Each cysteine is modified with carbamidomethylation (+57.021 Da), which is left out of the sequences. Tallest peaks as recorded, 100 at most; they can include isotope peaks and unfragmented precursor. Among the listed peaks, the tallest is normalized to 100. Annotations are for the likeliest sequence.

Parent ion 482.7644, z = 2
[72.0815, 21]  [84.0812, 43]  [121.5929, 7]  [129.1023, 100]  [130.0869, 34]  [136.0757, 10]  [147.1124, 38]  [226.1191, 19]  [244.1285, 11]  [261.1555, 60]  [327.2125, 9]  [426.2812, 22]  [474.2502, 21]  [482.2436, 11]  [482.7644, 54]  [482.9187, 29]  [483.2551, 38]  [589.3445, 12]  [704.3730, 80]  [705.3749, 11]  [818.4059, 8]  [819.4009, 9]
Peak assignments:
72.0815,imm(V)
84.0812,imm(K-NH3)
129.1023,y1-H2O
130.0869,y1-NH3
136.0757,imm(Y)
147.1124,y1
244.1285,y2-NH3
261.1555,y2
327.2125,b3
426.2812,b4
474.2502,precursor-NH3^2
482.7644,precursor^2
589.3445,b5
704.3730,b6
705.3749,b6 13C
818.4059,b7
Match: RAVVYDNK 0.99
Modified residues: none; Formula: C42H69N13O13; Monoisotopic mass: 963.5138 Da; Precursor mass error: +0.5 ppm; Explained intensity: 82%; Backbone bonds with an ion: 5 of 7; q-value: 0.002; Taxon: Frankia alni; Neutral mass: 963.514 Da; Residues whose order the peaks leave open: R1-V3

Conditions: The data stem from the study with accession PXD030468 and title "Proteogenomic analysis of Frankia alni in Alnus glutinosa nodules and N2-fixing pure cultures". organism=Frankia alni. Conditions of this sample: strain: ACN14a. Enzyme: trypsin. Instrument = Q Exactive HF.